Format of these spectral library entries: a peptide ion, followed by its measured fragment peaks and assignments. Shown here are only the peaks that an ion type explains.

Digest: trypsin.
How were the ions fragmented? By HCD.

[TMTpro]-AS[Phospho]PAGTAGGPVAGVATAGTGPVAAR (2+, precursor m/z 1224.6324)
175.118, int 39 <y1>
246.155, int 17 <y2>
305.213, int 42 <intact tag>
348.255, int 26 <a1>
376.251, int 81 <b1>
445.271, int 292 <b2-H3PO4>
542.325, int 21 <b3-H3PO4>
543.246, int 18 <b2>
570.333, int 31 <y6>
613.360, int 48 <b4-H3PO4>
670.383, int 24 <b5-H3PO4>
671.377, int 15 <y7>
711.337, int 31 <b4>
728.402, int 43 <y8>
768.359, int 13 <b5>
771.431, int 30 <b6-H3PO4>
799.438, int 29 <y9>
842.467, int 46 <b7-H3PO4>
851.398, int 14 <b6-H2O>
899.489, int 19 <b8-H3PO4>
900.485, int 37 <y10>
922.431, int 19 <b7-H2O>
944.501, int 17 <y23-H2O^2>
956.508, int 40 <b9-H3PO4>
971.523, int 69 <y11>
997.464, int 17 <b8>
1054.482, int 16 <b9>
1070.588, int 20 <y12>
1127.611, int 117 <y13>
1152.632, int 24 <b11-H3PO4>
1153.629, int 33 <b11-H3PO4 isotope>
1175.639, int 999 <prec-H3PO4^2>
1198.648, int 70 <y14>
1215.622, int 43 <prec-H2O^2>
1321.631, int 15 <b12>
1379.747, int 22 <b14-H3PO4>
1394.768, int 59 <y16>
1451.788, int 42 <y17>
1508.811, int 124 <y18>
1579.846, int 57 <y19>
1680.906, int 19 <y20>
1737.916, int 67 <y21>
1808.954, int 15 <y22>
1887.993, int 25 <y23-H2O>
1906.006, int 188 <y23>
Estimated confidence: 99%